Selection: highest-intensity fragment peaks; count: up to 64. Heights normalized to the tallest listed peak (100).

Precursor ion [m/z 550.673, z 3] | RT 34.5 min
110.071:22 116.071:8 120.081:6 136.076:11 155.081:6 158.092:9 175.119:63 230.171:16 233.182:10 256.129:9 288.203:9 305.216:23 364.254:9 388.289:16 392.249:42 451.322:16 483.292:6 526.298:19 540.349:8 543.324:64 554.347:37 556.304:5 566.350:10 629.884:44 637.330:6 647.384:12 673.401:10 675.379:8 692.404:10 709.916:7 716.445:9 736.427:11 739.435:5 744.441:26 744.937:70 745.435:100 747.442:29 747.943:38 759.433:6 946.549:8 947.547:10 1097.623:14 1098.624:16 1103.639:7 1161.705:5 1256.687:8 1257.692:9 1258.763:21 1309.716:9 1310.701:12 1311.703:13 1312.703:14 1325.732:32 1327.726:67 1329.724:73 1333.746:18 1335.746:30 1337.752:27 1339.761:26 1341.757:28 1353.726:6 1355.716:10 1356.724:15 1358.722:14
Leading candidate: [TMTpro]-SPWK[TMTpro]PGTLR [very strong]
Calculated mass: 1648.9910 Da; Matched intensity: 29%; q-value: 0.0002; Taxon: Homo sapiens; Measured neutral mass: 1648.997 Da; Residues whose order the peaks leave open: P5-T7
Assigned peaks:
| m/z | ion |
|---|---|
| 158.092 | y1-NH3+ |
| 175.119 | y1+ |
| 256.129 | internal PGT |
| 288.203 | y2+ |
| 305.216 | tag ion |
| 364.254 | a1+ |
| 392.249 | b1+ |
| 526.298 | y5-NH3+ |
| 543.324 | y5+ |
| 554.347 | b4++ |
| 629.884 | y8++ |
| 647.384 | a3+ |
| 675.379 | b3+ |
| 716.445 | internal PWK[TMTpro] |
| 1161.705 | y7+ |
| 1258.763 | y8+ |

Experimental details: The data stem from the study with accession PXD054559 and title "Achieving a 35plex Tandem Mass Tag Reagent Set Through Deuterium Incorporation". organism=Homo sapiens. Experimental condition: material: cells. The proteins underwent trypsin digestion. Precursor fragmentation: HCD.